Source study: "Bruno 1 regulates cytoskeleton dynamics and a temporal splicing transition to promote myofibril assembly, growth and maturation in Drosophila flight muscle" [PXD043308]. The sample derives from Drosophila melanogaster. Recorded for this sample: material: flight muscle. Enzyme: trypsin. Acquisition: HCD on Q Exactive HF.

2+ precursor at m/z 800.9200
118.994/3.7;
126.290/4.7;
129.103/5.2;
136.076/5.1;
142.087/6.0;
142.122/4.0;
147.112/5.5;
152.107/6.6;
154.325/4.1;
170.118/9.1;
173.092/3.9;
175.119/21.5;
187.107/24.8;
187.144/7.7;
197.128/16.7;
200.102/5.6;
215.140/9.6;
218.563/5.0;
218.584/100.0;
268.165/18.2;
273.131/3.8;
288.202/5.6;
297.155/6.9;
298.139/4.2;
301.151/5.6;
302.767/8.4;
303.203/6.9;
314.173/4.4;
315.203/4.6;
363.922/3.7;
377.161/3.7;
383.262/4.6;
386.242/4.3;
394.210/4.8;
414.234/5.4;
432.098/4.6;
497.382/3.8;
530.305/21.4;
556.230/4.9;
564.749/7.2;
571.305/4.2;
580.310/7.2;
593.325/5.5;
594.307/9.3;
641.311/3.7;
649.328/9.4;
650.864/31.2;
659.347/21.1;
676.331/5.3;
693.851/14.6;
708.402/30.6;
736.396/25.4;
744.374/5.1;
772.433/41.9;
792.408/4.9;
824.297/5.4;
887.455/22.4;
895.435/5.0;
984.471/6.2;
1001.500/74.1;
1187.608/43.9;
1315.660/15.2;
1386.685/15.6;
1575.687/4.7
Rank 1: LTAQK(cm)NDLENQLR
Probability: 0.75
Not ruled out: none in contention
Fragment ions: y8 at 1001.500, y9 at 1187.608, y6 at 772.433, y7 at 887.455, y1 at 175.119, y4 at 530.305, y5 at 659.347, b3-H2O at 268.165, b2-H2O at 197.128, y11 at 1386.685, y10 at 1315.660, y11²⁺ at 693.851, b2 at 215.140, y10-H2O²⁺ at 649.328, y9²⁺ at 594.307, a2 at 187.144, y8-NH3 at 984.471, internal-K(cm)N at 301.151, internal-AQ at 200.102, y2 at 288.202, b4 at 414.234, y12²⁺ at 744.374, precursor-NH3²⁺ at 792.408, a4 at 386.242, internal-TA at 173.092